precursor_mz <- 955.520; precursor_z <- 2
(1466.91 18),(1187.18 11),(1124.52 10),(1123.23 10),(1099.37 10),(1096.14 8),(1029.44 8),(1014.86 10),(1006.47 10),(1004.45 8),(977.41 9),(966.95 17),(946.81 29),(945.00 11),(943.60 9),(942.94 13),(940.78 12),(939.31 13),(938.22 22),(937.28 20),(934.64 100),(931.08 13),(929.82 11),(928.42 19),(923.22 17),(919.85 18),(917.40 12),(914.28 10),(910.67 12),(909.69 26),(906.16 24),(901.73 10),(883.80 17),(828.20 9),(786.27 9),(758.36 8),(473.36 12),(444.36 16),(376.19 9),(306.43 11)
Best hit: (tmt)-SLNNQFASFIDK(ac)VR
Confidence in the match: 90%
Modifications: a TMT 6/10/11-plex tag on the N-terminus and acetylation on K12
Calculated monoisotopic mass: 1909.0261 Da
Share of listed intensity explained: 17%
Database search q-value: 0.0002
Organism: Homo sapiens
Order not fixed by the main ion series: S1-Q5, S8-D11, K12-R14
Annotation:
| m/z | ion |
|---|---|
| 444.36 | y3 |
| 758.36 | a5 |
| 786.27 | b5 |
| 946.81 | prec-H2O++ |
| 977.41 | y8 |
| 1004.45 | b7 |
| 1124.52 | y9 |
| 1466.91 | b11 |

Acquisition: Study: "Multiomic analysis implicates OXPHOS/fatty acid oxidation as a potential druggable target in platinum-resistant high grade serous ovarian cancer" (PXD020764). organism=Homo sapiens. The sample: material: cells; health: high grade serous ovarian cancer; extract: acetyl-lysine peptide enrichment (acetylome); multiplexed conditions: cell line pairs (platinum-sensitive and resistant), carboplatin 8 h, 24 h or vehicle, plus bridge channel. The protease used was trypsin. MS/MS on Orbitrap Fusion, fragmentation by CID. Fragment m/z values are accurate only to about 0.5.